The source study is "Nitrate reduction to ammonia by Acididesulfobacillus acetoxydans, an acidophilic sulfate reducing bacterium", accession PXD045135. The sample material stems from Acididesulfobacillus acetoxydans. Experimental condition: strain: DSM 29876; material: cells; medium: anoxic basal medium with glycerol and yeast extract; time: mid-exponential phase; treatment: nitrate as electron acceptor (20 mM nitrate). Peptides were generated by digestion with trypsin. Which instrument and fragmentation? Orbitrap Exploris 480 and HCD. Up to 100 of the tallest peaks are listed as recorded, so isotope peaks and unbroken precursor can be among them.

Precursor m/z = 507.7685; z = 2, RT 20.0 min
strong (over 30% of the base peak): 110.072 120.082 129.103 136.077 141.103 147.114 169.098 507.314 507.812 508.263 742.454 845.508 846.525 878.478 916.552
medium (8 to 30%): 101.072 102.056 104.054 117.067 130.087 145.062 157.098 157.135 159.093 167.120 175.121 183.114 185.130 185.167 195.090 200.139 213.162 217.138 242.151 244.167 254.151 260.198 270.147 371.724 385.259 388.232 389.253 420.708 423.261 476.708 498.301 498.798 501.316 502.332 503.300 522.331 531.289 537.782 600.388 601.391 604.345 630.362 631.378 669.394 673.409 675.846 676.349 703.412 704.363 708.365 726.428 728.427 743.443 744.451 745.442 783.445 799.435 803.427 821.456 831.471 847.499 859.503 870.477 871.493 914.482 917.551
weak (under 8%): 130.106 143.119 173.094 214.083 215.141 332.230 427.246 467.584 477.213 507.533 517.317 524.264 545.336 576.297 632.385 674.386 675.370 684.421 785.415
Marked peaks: y1 +K = 147.114, y2 +I = 260.198, y3 +Y = 423.261, y4 +V = 522.331, y5 +F = 669.394, y6 +G = 726.428, y7 +G = 783.445, y8 +S = 870.477, b2 +GS = 145.062, y1-H2O = 129.103, y1-NH3 = 130.087, b3-H2O = 214.083, a2 = 117.067, imm F = 120.082, imm Y = 136.077, y1-H2O iso1 = 130.106
Suggested sequence: GSSGGFVYIK (99%)
Modifications: none
Explained intensity: 21%
Bonds covered: 8 of 9
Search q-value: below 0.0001
Stretches of unproven order: G1-S2